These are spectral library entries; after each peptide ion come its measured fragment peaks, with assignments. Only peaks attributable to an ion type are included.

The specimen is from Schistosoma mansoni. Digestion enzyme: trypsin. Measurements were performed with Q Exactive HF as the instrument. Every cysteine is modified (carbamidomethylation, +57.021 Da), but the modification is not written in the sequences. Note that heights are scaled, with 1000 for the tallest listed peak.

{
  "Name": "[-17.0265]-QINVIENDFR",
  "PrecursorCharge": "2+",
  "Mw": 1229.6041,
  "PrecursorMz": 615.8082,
  "mz": [86.097, 87.055, 120.081, 158.092, 175.119, 186.123, 197.128, 214.118, 225.123, 311.171, 322.187, 339.166, 359.117, 410.239, 420.186, 437.215, 438.234, 551.257, 662.290, 663.277, 680.299, 776.355, 793.382, 892.453],
  "intensity": [107, 83, 52, 19, 70, 94, 228, 23, 146, 13, 504, 628, 23, 239, 15, 28, 139, 94, 60, 25, 547, 24, 1000, 112],
  "ann": ["imm L/I", "imm N", "imm F", "y1-NH3", "y1", "NV-CO internal", "a2", "NV internal", "b2", "a3", "y2", "b3", "END internal", "a4", "y3-NH3", "y3", "b4", "y4", "y5-H2O", "y5-NH3", "y5", "y6-NH3", "y6", "y7"]
}
How sure: secure, 99%

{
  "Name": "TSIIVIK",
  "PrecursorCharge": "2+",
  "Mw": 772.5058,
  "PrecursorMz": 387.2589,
  "mz": [72.081, 74.060, 84.081, 86.097, 129.102, 130.086, 147.112, 161.092, 171.076, 173.128, 185.164, 189.086, 199.179, 201.123, 213.159, 227.175, 242.186, 260.196, 284.159, 302.170, 314.207, 326.243, 359.264, 413.274, 415.255, 472.348, 585.432, 672.464],
  "intensity": [64, 1000, 118, 999, 229, 199, 371, 617, 72, 121, 122, 299, 124, 166, 194, 313, 104, 512, 108, 61, 263, 348, 456, 182, 35, 640, 523, 230],
  "ann": ["imm V", "a1", "imm K-NH3", "imm L/I", "y1-H2O", "y1-NH3", "y1", "a2", "b2-H2O", "SI-CO internal", "IV-CO internal", "b2", "II-CO internal", "SI internal", "IV internal", "II internal", "y2-H2O", "y2", "b3-H2O", "b3", "SII internal", "IIV internal", "y3", "SIIV internal", "b4", "y4", "y5", "y6"]
}
How sure: secure, 99%

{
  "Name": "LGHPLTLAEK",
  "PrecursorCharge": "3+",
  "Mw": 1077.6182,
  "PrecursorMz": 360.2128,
  "mz": [84.045, 84.081, 86.097, 102.055, 110.071, 129.102, 130.086, 147.112, 167.092, 183.149, 187.143, 195.087, 211.144, 215.138, 258.144, 276.154, 294.180, 308.171, 312.191, 347.192, 377.228, 405.223, 460.276, 496.311, 518.308, 561.323, 601.343, 619.350, 753.451, 771.458],
  "intensity": [41, 192, 1000, 41, 216, 177, 164, 203, 190, 92, 37, 448, 45, 51, 124, 89, 64, 142, 71, 182, 95, 39, 160, 57, 43, 150, 101, 76, 67, 620],
  "ann": ["imm E-H2O", "imm K-NH3", "imm L/I", "imm E", "imm H", "y1-H2O", "y1-NH3", "y1", "GH-CO internal", "PL-CO internal", "LT-CO internal", "GH internal", "PL internal", "LT internal", "y2-H2O", "y2", "PLT-H2O internal", "b3", "PLT internal", "y3", "y7-H2O++", "b4", "y4", "PLTLA internal", "b5", "y5", "b6-H2O", "b6", "y7-H2O", "y7"]
}
How sure: secure, 99%

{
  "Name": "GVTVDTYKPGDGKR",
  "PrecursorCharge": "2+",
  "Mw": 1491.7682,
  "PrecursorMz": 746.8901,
  "mz": [129.102, 136.075, 157.096, 175.119, 240.134, 258.144, 292.165, 316.150, 360.234, 555.278, 629.336, 757.429, 920.493, 1021.541, 1136.570, 1235.640],
  "intensity": [281, 22, 83, 168, 150, 201, 32, 66, 313, 33, 1000, 248, 217, 333, 569, 81],
  "ann": ["a2", "imm Y", "b2", "y1", "b3-H2O", "b3", "YK internal", "TVD internal", "y3", "b6-H2O", "y6", "y7", "y8", "y9", "y10", "y11"]
}
How sure: secure, 99%

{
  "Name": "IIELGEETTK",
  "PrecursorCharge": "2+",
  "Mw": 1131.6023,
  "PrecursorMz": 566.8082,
  "mz": [84.081, 86.097, 102.055, 129.102, 130.086, 147.112, 187.071, 199.180, 215.139, 227.175, 243.133, 248.160, 298.102, 300.155, 316.113, 349.207, 356.217, 417.162, 429.198, 460.239, 478.250, 607.292, 646.303, 664.313, 759.388, 777.397, 888.429, 906.440, 1019.522],
  "intensity": [20, 1000, 27, 45, 15, 35, 67, 611, 52, 198, 35, 48, 12, 12, 35, 107, 67, 14, 18, 28, 95, 12, 30, 332, 31, 321, 229, 597, 117],
  "ann": ["imm K-NH3", "imm L/I", "imm E", "y1-H2O", "y1-NH3", "y1", "GE internal", "a2", "IE-CO internal", "b2", "IE internal", "y2", "GEE-H2O internal", "ELG internal", "GEE internal", "y3", "b3", "GEET internal", "ELGE internal", "y4-H2O", "y4", "y5", "y6-H2O", "y6", "y7-H2O", "y7", "y8-H2O", "y8", "y9"]
}
How sure: secure, 99%